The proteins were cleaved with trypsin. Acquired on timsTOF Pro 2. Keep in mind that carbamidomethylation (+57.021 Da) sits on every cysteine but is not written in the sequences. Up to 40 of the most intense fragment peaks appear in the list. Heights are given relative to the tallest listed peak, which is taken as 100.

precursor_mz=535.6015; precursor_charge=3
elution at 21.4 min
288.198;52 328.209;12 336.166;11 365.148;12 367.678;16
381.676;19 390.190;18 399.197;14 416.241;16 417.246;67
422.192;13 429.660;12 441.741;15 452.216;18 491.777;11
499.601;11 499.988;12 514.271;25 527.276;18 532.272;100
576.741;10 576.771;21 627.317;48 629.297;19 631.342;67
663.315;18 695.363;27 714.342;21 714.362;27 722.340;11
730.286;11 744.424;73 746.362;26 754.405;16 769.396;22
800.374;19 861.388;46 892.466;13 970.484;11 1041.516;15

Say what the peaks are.
288.198  y2
417.246  y3
532.272  y4
631.342  y5
744.424  y6
746.362  y12^2+
627.317  b5
714.362  b6
861.388  b7
514.271  y4-H2O
422.192  b7-H2O^2+

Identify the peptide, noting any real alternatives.
LNRQDSM[+15.9949]LVDELR
Confidence: secure

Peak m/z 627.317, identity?
m/z 627.317 = b5; the first 5 residues (LNRQD), charge 1+.

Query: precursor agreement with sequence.
The error is -10.0 ppm relative to the theoretical m/z of 535.6069.